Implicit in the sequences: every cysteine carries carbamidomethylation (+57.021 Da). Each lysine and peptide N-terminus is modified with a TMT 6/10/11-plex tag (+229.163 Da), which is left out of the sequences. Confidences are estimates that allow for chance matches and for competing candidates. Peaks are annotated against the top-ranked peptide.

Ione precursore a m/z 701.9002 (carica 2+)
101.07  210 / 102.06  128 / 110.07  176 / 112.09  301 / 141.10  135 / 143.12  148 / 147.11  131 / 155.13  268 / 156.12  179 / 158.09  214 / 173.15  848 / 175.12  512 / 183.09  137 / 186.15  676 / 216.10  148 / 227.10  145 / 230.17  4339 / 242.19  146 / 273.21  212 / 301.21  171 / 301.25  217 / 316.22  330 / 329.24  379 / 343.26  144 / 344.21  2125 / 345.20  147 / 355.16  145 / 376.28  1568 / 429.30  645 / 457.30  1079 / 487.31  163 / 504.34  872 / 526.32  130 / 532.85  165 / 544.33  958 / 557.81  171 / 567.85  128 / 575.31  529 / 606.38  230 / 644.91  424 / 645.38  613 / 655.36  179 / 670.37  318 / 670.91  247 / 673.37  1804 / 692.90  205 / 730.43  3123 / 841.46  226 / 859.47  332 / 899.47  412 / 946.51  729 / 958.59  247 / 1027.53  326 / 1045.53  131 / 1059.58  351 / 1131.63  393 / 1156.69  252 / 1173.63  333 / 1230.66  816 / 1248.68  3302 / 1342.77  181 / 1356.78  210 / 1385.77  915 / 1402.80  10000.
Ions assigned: 376.28 = y1, 504.34 = y2, 730.43 = y4, 859.47 = y5, 946.51 = y6, 1059.58 = y7, 344.21 = b1, 457.30 = b2, 544.33 = b3, 673.37 = b4, 899.47 = b6, 1027.53 = b7, 487.31 = y2-NH3, 841.46 = y5-H2O, 526.32 = b3-H2O, 655.36 = b4-H2O, 316.22 = a1, 429.30 = a2, 645.38 = a4, 692.90 = prec-H2O 2+, 1402.80 = prec, 355.16 = internal-PEQ, 101.07 = imm. Q, 102.06 = imm. E, 230.17 = whole tag
Best candidate: NLSEPEQK
Match probability: 99%
Mods: only the fixed ones
Chemical formula: C55[13C]8H105N13[15N]2O20
Calculated mass: 1401.7869 Da
Explained intensity: 68%
Source protein: DNA topoisomerase (topB, Q0K5G1)
Residues: 397-404
Protein's organism: Cupriavidus necator
Neutral mass: 1401.786 Da
Order not fixed by the main ion series: P5-E6

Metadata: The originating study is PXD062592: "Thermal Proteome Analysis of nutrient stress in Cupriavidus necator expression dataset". This sample is of Cupriavidus necator H16 origin. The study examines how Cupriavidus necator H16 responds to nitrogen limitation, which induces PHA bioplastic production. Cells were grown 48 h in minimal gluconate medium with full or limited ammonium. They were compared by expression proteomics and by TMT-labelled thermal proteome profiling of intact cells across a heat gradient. Experimental condition: strain: H16; material: cells. Proteins were proteolysed with trypsin. Instrument | Q Exactive. Fragment m/z values are singly charged equivalents where a charge could be assigned, and as recorded otherwise.